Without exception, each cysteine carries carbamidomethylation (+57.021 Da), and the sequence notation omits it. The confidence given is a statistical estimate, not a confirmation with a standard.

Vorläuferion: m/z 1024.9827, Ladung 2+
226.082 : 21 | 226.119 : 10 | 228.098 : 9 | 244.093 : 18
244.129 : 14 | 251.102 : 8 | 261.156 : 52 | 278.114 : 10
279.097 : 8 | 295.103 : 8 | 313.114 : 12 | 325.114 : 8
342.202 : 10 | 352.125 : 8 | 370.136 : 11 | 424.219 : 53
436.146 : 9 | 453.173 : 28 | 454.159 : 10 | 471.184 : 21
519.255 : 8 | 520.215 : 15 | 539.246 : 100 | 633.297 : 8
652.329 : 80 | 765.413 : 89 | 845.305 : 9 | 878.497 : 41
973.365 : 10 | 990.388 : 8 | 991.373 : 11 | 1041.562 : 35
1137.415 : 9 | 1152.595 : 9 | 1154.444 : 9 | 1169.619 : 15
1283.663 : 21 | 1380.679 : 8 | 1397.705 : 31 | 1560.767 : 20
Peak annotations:
y2 +NK 261.156
y3 +Y 424.219
y4 +D 539.246
y5 +I 652.329
y6 +I 765.413
y7 +I 878.497
y8 +Y 1041.562
y9 +Q 1169.619
y10 +N 1283.663
y11 +N 1397.705
y12 +Y 1560.767
b2 +EN 244.093
y2-NH3 244.129
y9-NH3 1152.595
y11-NH3 1380.679
b2-H2O 226.082
b3-H2O 313.114
b4-H2O 370.136
b5-H2O 471.184
b9-H2O 990.388
b9-NH3 991.373
b10-NH3 1154.444
internal-DY-CO 251.102
internal-YN 278.114
internal-DY 279.097
internal-IID 342.202
internal-NQYI 519.255
internal-YNNQ 520.215
ID: ENSGTYNNQYIIIDYNK
Confidence in the match: firm, 99%
Modifications: none
Calculated monoisotopic mass: 2047.9487 Da
Precursor mass error: +1.0 ppm
Matched intensity: 86%
Species: Entamoeba histolytica
Order not shown by the fragments: E1-N2, S3-T5, N16-K17

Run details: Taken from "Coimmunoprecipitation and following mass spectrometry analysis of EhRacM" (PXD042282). Taxon: Entamoeba histolytica HM-1:IMSS. Peptides were produced with trypsin as the protease. The instrument was Orbitrap Fusion Lumos.